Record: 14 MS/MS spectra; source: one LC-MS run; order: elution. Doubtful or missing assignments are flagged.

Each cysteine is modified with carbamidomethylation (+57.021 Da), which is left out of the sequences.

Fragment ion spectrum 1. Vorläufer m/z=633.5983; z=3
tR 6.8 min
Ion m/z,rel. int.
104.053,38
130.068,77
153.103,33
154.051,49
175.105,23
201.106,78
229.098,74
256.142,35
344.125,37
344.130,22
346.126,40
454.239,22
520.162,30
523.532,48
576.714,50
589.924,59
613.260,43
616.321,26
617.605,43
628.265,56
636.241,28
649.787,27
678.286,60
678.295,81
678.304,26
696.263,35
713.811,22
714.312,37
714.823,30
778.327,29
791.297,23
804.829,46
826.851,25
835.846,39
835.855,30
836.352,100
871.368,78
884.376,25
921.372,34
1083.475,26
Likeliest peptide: [Delta:H(2)C(2)]-MADEAGSEADHEGTHSTK, 35%
Peak identities: [(104.05, "immonium M"), (130.07, "a1"), (201.11, "a2"), (229.10, "b2"), (344.13, "b3"), (454.24, "y4-H2O"), (649.79, "y12(2+)"), (678.30, "y13(2+)"), (713.81, "y14(2+)"), (714.31, "y14(2+)+i"), (778.33, "y15(2+)"), (826.85, "y16-H2O(2+)"), (835.85, "y16(2+)"), (871.37, "y17(2+)")]

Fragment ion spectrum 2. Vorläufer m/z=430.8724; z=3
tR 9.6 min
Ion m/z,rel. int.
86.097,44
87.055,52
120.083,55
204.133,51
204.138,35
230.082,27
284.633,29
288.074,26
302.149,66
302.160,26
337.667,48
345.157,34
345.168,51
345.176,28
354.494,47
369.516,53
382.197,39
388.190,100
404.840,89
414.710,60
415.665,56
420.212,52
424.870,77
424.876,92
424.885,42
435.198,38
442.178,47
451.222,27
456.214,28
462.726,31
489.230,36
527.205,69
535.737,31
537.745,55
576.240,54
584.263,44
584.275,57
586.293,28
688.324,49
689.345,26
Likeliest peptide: unknown

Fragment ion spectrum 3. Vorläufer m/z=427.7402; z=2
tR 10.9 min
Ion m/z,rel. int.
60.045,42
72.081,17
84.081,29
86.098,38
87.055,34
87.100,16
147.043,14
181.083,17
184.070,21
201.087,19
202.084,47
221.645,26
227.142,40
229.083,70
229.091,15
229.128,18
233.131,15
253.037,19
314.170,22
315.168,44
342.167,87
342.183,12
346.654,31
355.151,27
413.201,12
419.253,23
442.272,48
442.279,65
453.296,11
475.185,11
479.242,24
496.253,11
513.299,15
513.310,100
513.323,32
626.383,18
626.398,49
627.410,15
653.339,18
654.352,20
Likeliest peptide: not identified

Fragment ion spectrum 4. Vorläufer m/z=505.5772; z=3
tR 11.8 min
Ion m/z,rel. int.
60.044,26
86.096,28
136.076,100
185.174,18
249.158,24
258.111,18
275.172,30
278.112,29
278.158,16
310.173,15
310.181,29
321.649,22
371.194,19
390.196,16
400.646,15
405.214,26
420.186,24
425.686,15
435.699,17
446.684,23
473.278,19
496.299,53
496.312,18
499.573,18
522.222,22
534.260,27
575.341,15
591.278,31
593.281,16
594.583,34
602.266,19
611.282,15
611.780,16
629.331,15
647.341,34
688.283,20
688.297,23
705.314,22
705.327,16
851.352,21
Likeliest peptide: YLQEIYNSNN[Deamidated]QK, 80%; or YLQEIYNSN[Deamidated]NQK, 15%
Peak identities (best match): [(60.04, "immonium S"), (86.10, "immonium L/I"), (136.08, "immonium Y"), (249.16, "a2"), (258.11, "internal QE"), (275.17, "y2"), (278.11, "internal YN"), (371.19, "internal LQE"), (390.20, "y3"), (405.21, "b3"), (425.69, "y7-H2O(2+)"), (499.57, "parent-H2O(3+)"), (534.26, "b4"), (591.28, "y5"), (611.28, "y10-NH3(2+)"), (611.78, "y10-NH3(2+)+i"), (629.33, "b5-H2O"), (647.34, "b5"), (688.28, "y6-NH3"), (705.31, "y6"), (851.35, "y7-NH3")]

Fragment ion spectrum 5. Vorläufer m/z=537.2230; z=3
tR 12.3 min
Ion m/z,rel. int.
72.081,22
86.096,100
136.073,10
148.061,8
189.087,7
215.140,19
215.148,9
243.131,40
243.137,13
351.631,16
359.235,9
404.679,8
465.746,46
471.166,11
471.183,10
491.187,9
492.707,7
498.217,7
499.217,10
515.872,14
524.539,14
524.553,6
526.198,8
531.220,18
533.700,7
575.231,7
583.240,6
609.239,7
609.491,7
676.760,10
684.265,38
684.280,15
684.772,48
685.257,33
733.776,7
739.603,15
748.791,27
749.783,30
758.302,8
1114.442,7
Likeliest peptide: unknown

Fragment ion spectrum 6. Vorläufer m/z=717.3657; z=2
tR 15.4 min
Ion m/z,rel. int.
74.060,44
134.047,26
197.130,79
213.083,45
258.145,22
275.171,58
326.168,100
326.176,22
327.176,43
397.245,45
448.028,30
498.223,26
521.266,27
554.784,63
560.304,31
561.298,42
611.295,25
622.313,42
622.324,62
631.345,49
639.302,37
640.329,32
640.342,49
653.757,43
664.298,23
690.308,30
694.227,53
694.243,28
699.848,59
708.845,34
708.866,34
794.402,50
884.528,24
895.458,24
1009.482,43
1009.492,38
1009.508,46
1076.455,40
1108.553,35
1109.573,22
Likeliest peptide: [Delta:H(2)C(2)]-LGEVNTYAGDLQK, 85%
Peak identities: [(74.06, "immonium T"), (197.13, "b2"), (258.15, "y2-NH3"), (275.17, "y2"), (326.17, "b3"), (521.27, "b5-H2O"), (554.78, "y10(2+)"), (560.30, "y5"), (622.32, "b6-H2O"), (631.35, "y6"), (639.30, "y12-NH3(2+)"), (640.33, "b6"), (708.85, "parent-NH3(2+)"), (794.40, "y7"), (895.46, "y8"), (1009.49, "y9"), (1108.55, "y10")]

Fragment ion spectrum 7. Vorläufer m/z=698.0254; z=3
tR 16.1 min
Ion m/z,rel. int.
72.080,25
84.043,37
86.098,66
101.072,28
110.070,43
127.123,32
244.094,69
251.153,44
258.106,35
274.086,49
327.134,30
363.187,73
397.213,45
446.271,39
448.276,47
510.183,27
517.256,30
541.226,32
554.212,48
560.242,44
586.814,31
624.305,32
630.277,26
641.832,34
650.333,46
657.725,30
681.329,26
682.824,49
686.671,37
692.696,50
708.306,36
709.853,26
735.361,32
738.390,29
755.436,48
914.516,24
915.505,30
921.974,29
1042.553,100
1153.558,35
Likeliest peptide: none found

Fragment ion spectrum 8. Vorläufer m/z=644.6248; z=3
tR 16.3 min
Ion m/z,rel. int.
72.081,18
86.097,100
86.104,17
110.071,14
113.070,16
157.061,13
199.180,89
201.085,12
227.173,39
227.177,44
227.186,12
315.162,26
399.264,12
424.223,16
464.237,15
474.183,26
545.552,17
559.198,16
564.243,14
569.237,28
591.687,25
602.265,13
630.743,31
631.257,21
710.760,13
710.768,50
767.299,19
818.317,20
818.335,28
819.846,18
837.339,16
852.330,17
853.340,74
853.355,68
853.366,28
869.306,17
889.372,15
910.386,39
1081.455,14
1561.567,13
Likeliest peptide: LLATLCSAEVCQCAEGK and a sodium ion in place of a proton (+21.982 Da), position not fixed by the fragments, 40%
Peak identities: [(72.08, "immonium V"), (86.10, "immonium L/I"), (199.18, "a2"), (201.09, "internal AE"), (227.18, "b2"), (315.16, "y3-H2O"), (399.26, "b4"), (564.24, "y5"), (569.24, "y15(3+)"), (630.74, "y11(2+)"), (710.77, "y12(2+)"), (767.30, "y13(2+)"), (852.33, "y7"), (853.36, "y15(2+)")]

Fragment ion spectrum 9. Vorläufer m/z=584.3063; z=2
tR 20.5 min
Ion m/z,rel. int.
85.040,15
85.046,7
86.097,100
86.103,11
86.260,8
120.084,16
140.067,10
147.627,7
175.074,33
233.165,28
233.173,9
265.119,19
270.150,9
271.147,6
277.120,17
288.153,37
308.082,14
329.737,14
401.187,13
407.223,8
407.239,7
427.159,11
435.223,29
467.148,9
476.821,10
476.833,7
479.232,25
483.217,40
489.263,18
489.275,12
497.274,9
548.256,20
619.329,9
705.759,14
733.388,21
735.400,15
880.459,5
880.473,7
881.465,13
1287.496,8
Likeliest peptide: SSLFMLNEVK, 50%
Peak identities: [(86.10, "immonium L/I"), (175.07, "b2"), (288.15, "b3"), (435.22, "b4"), (479.23, "internal SLFM"), (489.26, "y4"), (497.27, "y8(2+)"), (548.26, "b5-H2O"), (733.39, "y6"), (880.46, "y7")]

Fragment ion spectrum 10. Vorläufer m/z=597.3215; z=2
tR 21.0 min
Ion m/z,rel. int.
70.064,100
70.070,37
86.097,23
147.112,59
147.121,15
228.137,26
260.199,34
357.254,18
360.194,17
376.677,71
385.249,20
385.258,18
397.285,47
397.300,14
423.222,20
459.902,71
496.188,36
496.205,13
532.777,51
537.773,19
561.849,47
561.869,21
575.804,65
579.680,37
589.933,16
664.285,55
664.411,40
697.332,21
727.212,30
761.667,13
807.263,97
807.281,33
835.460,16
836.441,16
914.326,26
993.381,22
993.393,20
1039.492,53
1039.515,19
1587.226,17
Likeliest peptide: TGLLLLSDPDK, carrying a sodium ion in place of a proton (+21.982 Da) at an undetermined site, 30%
Peak identities: [(70.06, "immonium P"), (86.10, "immonium L/I"), (147.11, "y1"), (385.25, "b4"), (496.21, "y4"), (835.46, "b8")]

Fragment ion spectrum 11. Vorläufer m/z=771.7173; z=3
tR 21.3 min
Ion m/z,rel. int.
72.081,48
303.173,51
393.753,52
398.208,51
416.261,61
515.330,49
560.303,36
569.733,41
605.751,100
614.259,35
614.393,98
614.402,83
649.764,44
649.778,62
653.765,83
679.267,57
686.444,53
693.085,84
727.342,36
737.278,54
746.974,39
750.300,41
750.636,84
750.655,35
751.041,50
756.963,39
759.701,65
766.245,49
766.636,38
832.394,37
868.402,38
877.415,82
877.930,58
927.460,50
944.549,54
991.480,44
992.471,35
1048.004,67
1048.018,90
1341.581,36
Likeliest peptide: AFLEVNEEGSEAAASTAVVIAGR + a sodium ion in place of a proton (+21.982 Da) (site open), 40%
Peak identities: [(72.08, "immonium V"), (303.17, "y3"), (393.75, "y8(2+)"), (416.26, "y4"), (515.33, "y5"), (560.30, "b5"), (614.40, "y6"), (868.40, "y18-H2O(2+)"), (877.42, "y18(2+)"), (944.55, "y10"), (991.48, "y20(2+)"), (1048.02, "y21(2+)")]

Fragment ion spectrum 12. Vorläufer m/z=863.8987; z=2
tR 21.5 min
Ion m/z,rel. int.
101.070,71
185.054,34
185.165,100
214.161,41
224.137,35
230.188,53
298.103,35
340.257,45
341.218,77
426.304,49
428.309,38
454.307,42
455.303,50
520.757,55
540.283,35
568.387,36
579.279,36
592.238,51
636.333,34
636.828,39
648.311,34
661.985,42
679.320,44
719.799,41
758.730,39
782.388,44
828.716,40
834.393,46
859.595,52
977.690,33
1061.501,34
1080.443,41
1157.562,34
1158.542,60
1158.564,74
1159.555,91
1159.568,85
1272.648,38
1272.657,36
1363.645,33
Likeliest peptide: AGAFCLSEDAGLGISSTA, 45%
Peak identities: [(101.07, "a2")]

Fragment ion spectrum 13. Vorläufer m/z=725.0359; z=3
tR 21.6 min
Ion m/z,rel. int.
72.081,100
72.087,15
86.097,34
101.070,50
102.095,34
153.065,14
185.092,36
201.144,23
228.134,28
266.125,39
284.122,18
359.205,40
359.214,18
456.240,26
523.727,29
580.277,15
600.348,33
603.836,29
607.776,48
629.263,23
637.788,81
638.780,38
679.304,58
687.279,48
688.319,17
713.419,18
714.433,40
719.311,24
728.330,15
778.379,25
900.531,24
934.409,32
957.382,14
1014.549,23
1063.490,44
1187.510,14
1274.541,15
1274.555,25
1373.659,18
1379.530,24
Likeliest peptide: [Delta:H(2)C(2)]-DAPDHQELNLDVSLQLPSR, 25%
Peak identities: [(72.08, "immonium V"), (86.10, "immonium L/I"), (101.07, "immonium Q"), (185.09, "a2"), (228.13, "y4-NH3(2+)"), (266.13, "internal HQ"), (284.12, "internal APD"), (359.21, "y3"), (523.73, "b9(2+)"), (580.28, "b10(2+)"), (600.35, "y5"), (629.26, "b11-NH3(2+)"), (637.79, "b11(2+)"), (713.42, "y6"), (778.38, "b14-H2O(2+)"), (1014.55, "y9"), (1274.56, "b11"), (1373.66, "b12")]

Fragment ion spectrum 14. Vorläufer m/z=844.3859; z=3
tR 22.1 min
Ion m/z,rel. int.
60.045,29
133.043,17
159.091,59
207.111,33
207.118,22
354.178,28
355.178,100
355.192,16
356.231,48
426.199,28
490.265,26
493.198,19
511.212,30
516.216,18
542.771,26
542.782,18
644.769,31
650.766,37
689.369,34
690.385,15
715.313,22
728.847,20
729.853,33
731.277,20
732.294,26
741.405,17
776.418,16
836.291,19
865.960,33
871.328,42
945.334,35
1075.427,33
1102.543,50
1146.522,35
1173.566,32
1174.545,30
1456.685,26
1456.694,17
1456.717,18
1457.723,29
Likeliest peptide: [Delta:H(2)C(2)]-SGAGTEDSACIPWAYYSTVDQVK, 30%
Peak identities: [(133.04, "immonium C(cam)"), (159.09, "immonium W"), (511.21, "b6-H2O"), (542.77, "y9-H2O(2+)"), (689.37, "y6"), (728.85, "y12(2+)"), (731.28, "b8"), (776.42, "y7"), (1075.43, "b11"), (1102.54, "y9"), (1173.57, "y10"), (1456.72, "y12"), (1457.72, "y12+i")]

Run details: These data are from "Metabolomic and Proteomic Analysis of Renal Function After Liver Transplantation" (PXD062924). The sample comes from Homo sapiens. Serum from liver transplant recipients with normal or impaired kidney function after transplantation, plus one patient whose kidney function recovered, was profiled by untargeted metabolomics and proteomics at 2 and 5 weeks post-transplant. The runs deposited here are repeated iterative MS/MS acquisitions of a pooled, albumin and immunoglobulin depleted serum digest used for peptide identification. Experimental condition: run type: pooled QC; method: iterative MS/MS, 4 µl injection, HSA/immunoglobulin depleted. Enzyme: trypsin. Ion dissociation was performed by CID.